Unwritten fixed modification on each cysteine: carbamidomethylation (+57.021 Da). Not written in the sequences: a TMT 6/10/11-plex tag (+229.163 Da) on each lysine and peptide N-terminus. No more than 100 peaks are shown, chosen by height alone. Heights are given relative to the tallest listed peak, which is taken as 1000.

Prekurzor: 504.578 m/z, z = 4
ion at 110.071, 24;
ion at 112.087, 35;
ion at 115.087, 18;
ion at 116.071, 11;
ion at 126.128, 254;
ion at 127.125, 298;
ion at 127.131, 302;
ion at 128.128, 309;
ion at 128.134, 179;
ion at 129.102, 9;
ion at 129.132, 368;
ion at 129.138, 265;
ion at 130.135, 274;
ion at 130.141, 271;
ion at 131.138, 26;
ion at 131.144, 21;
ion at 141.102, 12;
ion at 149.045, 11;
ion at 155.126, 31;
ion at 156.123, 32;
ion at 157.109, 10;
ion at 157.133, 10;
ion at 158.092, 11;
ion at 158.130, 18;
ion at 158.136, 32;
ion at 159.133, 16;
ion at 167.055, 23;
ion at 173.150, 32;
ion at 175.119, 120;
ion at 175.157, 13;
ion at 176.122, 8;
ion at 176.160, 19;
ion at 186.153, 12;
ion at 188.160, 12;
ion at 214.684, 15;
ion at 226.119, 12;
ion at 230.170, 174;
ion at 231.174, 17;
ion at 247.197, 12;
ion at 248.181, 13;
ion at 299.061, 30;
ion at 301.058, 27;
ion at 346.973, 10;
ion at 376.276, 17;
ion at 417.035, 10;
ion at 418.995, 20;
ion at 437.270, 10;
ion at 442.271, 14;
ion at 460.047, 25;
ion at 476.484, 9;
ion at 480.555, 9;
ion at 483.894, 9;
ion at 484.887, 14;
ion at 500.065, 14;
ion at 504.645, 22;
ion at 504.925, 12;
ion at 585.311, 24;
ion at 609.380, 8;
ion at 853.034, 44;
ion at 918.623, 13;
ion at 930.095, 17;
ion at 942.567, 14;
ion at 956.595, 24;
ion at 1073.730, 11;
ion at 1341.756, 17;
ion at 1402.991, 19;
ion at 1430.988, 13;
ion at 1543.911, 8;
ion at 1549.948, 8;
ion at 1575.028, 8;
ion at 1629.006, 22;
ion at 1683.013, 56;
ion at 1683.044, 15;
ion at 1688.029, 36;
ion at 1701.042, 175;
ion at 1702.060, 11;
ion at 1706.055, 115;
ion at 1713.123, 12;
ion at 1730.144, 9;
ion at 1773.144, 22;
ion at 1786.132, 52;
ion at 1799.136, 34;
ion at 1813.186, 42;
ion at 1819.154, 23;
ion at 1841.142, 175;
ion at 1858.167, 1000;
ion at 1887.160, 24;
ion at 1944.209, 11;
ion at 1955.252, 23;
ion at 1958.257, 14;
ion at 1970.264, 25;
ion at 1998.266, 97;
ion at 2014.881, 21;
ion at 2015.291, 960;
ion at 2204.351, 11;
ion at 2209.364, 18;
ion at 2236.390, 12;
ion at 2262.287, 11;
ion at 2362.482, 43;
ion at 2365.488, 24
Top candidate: KKEKPQGQR
P(correct): 90%
PTMs: only the fixed ones | Monoisotopic mass: 2014.2823 Da | Cleavages seen: 4 of 8 | Species: Homo sapiens
Peak annotations: precursor = 2015.291, reporter = 129.132, reporter = 128.128, reporter = 127.131, reporter = 127.125, reporter = 130.135, reporter = 130.141, reporter = 129.138, reporter = 126.128, reporter = 128.134, intact tag = 230.170, y1 = 175.119, immonium R-NH3 = 112.087, reporter = 131.138, y5 = 585.311, reporter = 131.144, a4 = 1402.991, intact tag M+1 = 231.174, y6 = 942.567, b4 = 1430.988, b7 = 1713.123, y1-NH3 = 158.092, b3 = 1073.730, y1-H2O = 157.109, y1 M+1 = 176.122

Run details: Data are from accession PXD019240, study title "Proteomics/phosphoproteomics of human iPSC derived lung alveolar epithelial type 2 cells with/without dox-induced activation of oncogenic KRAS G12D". The sample derives from Homo sapiens. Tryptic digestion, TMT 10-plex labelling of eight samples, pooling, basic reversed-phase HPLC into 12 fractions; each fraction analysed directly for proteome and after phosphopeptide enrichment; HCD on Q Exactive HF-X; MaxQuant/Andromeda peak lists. The sample: strain: iPSC line with NKX2-1 GFP and SFTPC tdTomato reporters; material: iPSC-derived alveolar epithelial type 2 cells; genotype: doxycycline-inducible KRAS G12D in AAVS1; extract: phosphopeptide enrichment; tmt mix: doxycycline vs vehicle. Proteolytic enzyme: trypsin. The measurements were made on Q Exactive HF-X. The software merged each recognised isotope cluster into one peak at charge 1.